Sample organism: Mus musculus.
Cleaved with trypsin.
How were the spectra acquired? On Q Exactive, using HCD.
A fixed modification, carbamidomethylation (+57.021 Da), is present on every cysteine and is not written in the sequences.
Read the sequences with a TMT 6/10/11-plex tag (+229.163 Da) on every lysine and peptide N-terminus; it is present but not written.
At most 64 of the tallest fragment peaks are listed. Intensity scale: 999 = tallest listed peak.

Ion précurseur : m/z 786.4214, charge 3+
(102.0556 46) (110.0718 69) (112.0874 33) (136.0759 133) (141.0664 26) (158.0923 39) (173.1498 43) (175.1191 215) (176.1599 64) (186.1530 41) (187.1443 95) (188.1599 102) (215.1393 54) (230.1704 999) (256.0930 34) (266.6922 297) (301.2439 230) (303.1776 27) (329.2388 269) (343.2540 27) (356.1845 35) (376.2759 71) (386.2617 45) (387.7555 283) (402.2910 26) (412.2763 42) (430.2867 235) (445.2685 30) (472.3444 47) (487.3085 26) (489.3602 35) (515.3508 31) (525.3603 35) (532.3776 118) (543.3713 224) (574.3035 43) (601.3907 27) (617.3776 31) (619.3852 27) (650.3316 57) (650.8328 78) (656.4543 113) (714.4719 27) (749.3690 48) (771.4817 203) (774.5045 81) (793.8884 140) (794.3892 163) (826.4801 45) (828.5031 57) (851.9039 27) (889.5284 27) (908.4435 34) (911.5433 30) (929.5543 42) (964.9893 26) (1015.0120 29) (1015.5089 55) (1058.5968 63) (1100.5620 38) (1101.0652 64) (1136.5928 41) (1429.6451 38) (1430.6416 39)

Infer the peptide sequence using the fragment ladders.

The precursor sits at m/z 786.4214 with charge 3+, so the neutral mass is 2356.242 Da.

y series, C-terminal residue first, counted from water plus a proton (19.018):
y1 175.1191: +156.1013 = R
y2 532.3776: +357.2585 = K(+229.16)
y4 774.5045: +242.1269 = a gap that may be E + L/I (this step gives no order)
y5 889.5284: +115.0239 = D
y7 1136.5928: +247.0644 = a gap that may be C(+57.02) + S (this step gives no order)
Remainder from the last y ion to MH+: 1220.66 = an unassigned stretch

b ladder from the N-terminus, baseline proton = 1.007:
b1 329.2388: +328.2315 = V with the terminal +229.16
b2 430.2867: +101.0479 = T
b3 543.3713: +113.0846 = L/I
b4 656.4543: +113.0830 = L/I
b5 771.4817: +115.0274 = D
b6 828.5031: +57.0214 = G
b7 929.5543: +101.0512 = T
b8 1058.5968: +129.0425 = E

Given the precursor mass, the b ion at 1058.5968 and the y ion at 1136.5928 break bonds that are 163.07 apart: Y

Sequence with mass gaps: VTLLDGTEY<247.0644>D<242.1269>KR. L is written for L/I.

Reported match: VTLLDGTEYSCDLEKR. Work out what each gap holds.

SC(+57.02) weighs 247.063, for the gap of 247.0644.
LE weighs 242.127, for the gap of 242.1269.
Calculated mass 2356.235 Da; observed 2356.242 Da.

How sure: 99%
Annotation: 102.0556 is E immonium; 112.0874 is R-NH3 immonium; 136.0759 is Y immonium; 158.0923 is y1-NH3; 175.1191 is y1; 187.1443 is int(TL-CO); 215.1393 is int(TL); 230.1704 is tag ion; 266.6922 is y2^2; 301.2439 is a1; 329.2388 is b1; 387.7555 is y4^2; 402.2910 is a2; 412.2763 is b2-H2O; 430.2867 is b2; 445.2685 is y5^2; 487.3085 is int(EK); 515.3508 is y2-NH3; 525.3603 is b3-H2O; 532.3776 is y2; 543.3713 is b3; 650.3316 is y8^2; 650.8328 is y8^2+i; 656.4543 is b4; 771.4817 is b5; 774.5045 is y4; 793.8884 is y11^2; 794.3892 is y11^2+i; 828.5031 is b6; 889.5284 is y5; 911.5433 is b7-H2O; 929.5543 is b7; 1015.0120 is y15^2; 1015.5089 is y15^2+i; 1058.5968 is b8; 1136.5928 is y7